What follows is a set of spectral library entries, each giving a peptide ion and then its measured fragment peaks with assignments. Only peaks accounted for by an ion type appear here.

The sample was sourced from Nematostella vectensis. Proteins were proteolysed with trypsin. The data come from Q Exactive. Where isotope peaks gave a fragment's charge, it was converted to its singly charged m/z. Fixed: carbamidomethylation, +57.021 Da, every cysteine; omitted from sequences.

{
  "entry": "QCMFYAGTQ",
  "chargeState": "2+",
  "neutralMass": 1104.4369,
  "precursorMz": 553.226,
  "m_z": [84.045, 101.071, 104.053, 120.081, 129.066, 130.050, 131.081, 133.043, 136.076, 141.066, 147.076, 159.077, 230.113, 231.097, 235.107, 248.125, 272.069, 287.135, 289.096, 305.148, 311.139, 358.171, 402.125, 403.109, 420.136, 439.148, 442.180, 521.238, 549.194, 567.205, 668.309, 712.261, 730.269, 783.293, 799.341, 840.318],
  "rel": [230, 174, 131, 146, 162, 533, 14, 116, 152, 49, 1000, 21, 134, 18, 15, 146, 215, 344, 108, 52, 19, 134, 39, 183, 56, 77, 14, 99, 80, 27, 34, 52, 17, 22, 13, 16],
  "ann": ["Imm-Q-NH3", "a1", "Imm-M", "Imm-F", "y1-H2O", "y1-NH3", "GT-CO internal", "Imm-C(cam)", "Imm-Y", "GT-H2O internal", "y1", "GT internal", "y2-H2O", "y2-NH3", "YA internal", "y2", "b2-NH3", "y3-H2O", "b2", "y3", "FY internal", "y4-H2O", "b3-H2O", "b3-NH3", "b3", "CMF internal", "MFY internal", "y5-H2O", "b4-H2O", "b4", "y6-H2O", "b5-H2O", "b5", "b6-H2O", "y7-H2O", "b7-H2O"]
}
Conf.: 99%

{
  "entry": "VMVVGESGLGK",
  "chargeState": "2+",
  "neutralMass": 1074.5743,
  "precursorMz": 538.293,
  "m_z": [129.102, 130.086, 147.113, 203.121, 231.117, 315.168, 324.173, 330.184, 461.272, 529.780, 647.335, 746.403, 845.473, 976.508],
  "rel": [1000, 221, 294, 714, 718, 60, 60, 209, 74, 40, 950, 627, 730, 59],
  "ann": ["y1-H2O", "y1-NH3", "y1", "a2", "b2", "y7-H2O++", "y7++", "b3", "y5", "prec-NH3++", "y7", "y8", "y9", "y10"]
}
Conf.: 99%

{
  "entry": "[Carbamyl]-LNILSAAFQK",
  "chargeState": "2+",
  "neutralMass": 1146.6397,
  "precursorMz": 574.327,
  "m_z": [84.045, 84.081, 86.097, 87.056, 101.071, 120.081, 129.102, 130.086, 147.113, 157.097, 200.139, 219.113, 228.134, 230.113, 254.114, 257.162, 258.144, 271.140, 275.171, 276.135, 341.217, 343.197, 356.229, 377.183, 384.225, 422.239, 493.278, 497.308, 564.313, 634.326, 651.346, 746.421, 747.403, 764.429, 877.513],
  "rel": [19, 67, 584, 171, 13, 249, 543, 26, 98, 527, 127, 15, 375, 46, 23, 42, 95, 1000, 101, 61, 27, 18, 190, 18, 335, 177, 130, 61, 121, 16, 570, 21, 22, 670, 160],
  "ann": ["Imm-Q-NH3", "Imm-K-NH3", "Imm-L/I", "Imm-N", "Imm-Q", "Imm-F", "a1", "y1-NH3", "y1", "b1", "NI-CO internal", "AF internal", "NI internal", "SAA internal", "b2-NH3", "y2-H2O", "y2-NH3", "b2", "y2", "FQ internal", "NIL internal", "LSAA internal", "a3", "SAAF internal", "b3", "y3", "y4", "b4", "y5", "y6-NH3", "y6", "y7-H2O", "y7-NH3", "y7", "y8"]
}
Conf.: 90%

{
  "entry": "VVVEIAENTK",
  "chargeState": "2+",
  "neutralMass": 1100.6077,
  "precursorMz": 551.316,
  "m_z": [171.149, 199.144, 230.149, 248.160, 298.212, 362.202, 427.256, 491.245, 562.284, 675.367, 786.399, 804.409, 903.477, 1002.542, 1101.618],
  "rel": [299, 263, 19, 68, 40, 78, 21, 22, 140, 266, 36, 248, 556, 18, 1000],
  "ann": ["a2", "b2", "y2-H2O", "y2", "b3", "y3", "b4", "y4", "y5", "y6", "y7-H2O", "y7", "y8", "y9", "prec"]
}
Conf.: 90%